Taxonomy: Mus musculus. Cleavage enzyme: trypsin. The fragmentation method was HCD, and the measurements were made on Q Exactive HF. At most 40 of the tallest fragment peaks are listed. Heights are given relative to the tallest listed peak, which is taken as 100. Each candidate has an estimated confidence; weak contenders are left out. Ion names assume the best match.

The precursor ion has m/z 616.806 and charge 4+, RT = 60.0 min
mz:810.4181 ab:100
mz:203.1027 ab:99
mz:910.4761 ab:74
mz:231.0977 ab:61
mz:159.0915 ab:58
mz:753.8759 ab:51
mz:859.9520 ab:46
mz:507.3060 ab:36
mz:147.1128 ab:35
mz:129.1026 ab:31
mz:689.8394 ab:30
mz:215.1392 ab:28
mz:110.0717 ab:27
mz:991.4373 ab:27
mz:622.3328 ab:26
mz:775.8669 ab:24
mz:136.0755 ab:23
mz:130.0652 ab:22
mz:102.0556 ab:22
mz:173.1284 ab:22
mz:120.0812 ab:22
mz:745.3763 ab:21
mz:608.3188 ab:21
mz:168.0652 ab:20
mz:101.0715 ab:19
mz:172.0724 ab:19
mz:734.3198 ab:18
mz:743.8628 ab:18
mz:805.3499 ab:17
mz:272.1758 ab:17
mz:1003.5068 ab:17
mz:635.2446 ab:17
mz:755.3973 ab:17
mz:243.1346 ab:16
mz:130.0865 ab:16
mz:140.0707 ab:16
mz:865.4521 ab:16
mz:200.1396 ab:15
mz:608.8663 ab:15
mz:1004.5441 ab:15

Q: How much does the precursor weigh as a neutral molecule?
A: 2463.195 Da. Working: subtract the proton mass 1.00728 from the m/z, then multiply by 4.

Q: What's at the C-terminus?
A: The residue is lysine (K).

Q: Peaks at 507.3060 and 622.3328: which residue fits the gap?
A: The peaks are 115.0268 apart, matching aspartate (D) with residue mass 115.0269.

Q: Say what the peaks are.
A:
| m/z | ion |
|---|---|
| 147.1128 | y1 |
| 507.3060 | y4 |
| 622.3328 | y5 |
| 865.4521 | y8 |
| 689.8394 | y12 2+ |
| 753.8759 | y13 2+ |
| 810.4181 | y14 2+ |
| 859.9520 | y15 2+ |
| 910.4761 | y16 2+ |
| 1003.5068 | y17 2+ |
| 745.3763 | y20 3+ |
| 231.0977 | b2 |
| 129.1026 | y1-H2O |
| 130.0865 | y1-NH3 |
| 203.1027 | a2 |
| 172.0724 | internal-NG |
| 101.0715 | imm(Q) |
| 102.0556 | imm(E) |
| 120.0812 | imm(F) |
| 159.0915 | imm(W) |

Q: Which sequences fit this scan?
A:
  TENGGWTVIQNRQDGSVDFGRK	high, 99%